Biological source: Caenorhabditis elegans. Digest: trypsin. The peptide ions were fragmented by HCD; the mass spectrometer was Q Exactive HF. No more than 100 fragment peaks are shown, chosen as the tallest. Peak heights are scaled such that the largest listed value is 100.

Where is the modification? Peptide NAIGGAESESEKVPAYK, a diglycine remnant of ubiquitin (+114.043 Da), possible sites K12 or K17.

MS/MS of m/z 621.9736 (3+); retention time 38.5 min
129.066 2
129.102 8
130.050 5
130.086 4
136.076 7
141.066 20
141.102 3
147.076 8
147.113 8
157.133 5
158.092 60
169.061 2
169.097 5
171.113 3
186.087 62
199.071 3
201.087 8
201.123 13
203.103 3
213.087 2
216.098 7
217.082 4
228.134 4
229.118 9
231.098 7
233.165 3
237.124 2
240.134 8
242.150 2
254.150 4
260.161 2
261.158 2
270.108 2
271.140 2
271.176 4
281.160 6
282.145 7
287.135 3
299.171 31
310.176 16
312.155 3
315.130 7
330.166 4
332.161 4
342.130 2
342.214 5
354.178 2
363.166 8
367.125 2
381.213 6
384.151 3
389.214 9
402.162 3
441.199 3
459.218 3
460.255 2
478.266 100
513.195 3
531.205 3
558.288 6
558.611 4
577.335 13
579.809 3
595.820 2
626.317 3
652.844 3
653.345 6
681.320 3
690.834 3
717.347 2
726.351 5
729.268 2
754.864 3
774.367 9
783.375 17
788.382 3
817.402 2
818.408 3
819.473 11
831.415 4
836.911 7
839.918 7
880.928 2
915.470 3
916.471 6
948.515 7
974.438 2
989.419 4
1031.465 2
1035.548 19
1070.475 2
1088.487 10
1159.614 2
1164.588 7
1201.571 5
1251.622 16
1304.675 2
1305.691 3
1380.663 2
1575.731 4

The modified residue is K12: NAIGGAESESEK(gg)VPAYK. With the modification on K12 there is a fit to y2+ at 310.176, y4+ at 478.266 and y5+ at 577.335; with it on K17 there is not.

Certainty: 99%
Explained peaks: GA internal at 129.066; y1-H2O+ at 129.102; y1-NH3+ at 130.086; imm(Y) at 136.076; PA-CO internal at 141.102; y2-NH3++ at 147.076; y1+ at 147.113; a2+ at 158.092; b2-NH3+ at 169.061; PA internal at 169.097; IG internal at 171.113; b2+ at 186.087; ES-H2O internal at 199.071; AE internal at 201.087; ES internal at 217.082; IGG internal at 228.134; AIG internal at 242.150; a3+ at 271.176; b3-H2O+ at 281.160; b3-NH3+ at 282.145; b3+ at 299.171; y2+ at 310.176; GGAE internal at 315.130; PAY internal at 332.161; K(gg)V internal at 342.214; y3+ at 381.213; SEK(gg) internal at 459.218; y4-H2O+ at 460.255; y4+ at 478.266; SEK(gg)V internal at 558.288; y5+ at 577.335; y10++ at 626.317; y11++ at 690.834; y12-H2O++ at 717.347; y12++ at 726.351; y13++ at 754.864; y14-H2O++ at 774.367; y14++ at 783.375; y6+ at 819.473; y15++ at 839.918; y7+ at 948.515; y8+ at 1035.548; y9+ at 1164.588; y10+ at 1251.622; y11+ at 1380.663